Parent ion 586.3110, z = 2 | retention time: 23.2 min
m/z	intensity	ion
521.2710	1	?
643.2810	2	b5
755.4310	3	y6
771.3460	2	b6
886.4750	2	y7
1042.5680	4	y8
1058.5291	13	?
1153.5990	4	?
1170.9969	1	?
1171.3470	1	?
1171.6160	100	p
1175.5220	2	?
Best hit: ERMPEQIRL
Chance of being right: 90%
Modifications: none
Molecular formula: C49H86N16O15S
Theoretical neutral mass: 1170.6179 Da
Mass error: -8.9 ppm
Backbone bonds with an ion: 5 of 8
Species: Homo sapiens
Neutral mass: 1170.607 Da

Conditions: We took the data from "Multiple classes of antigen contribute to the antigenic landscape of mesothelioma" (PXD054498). Derived from Homo sapiens. The sample: material: pleural effusion cells; clinical group: epithelioid malignant pleural mesothelioma; extract: HLA class I peptides (W6/32 immunoprecipitation). The peptides were analyzed without enzymatic digestion. For these measurements the instrument was Bruker Daltonics timsTOF series.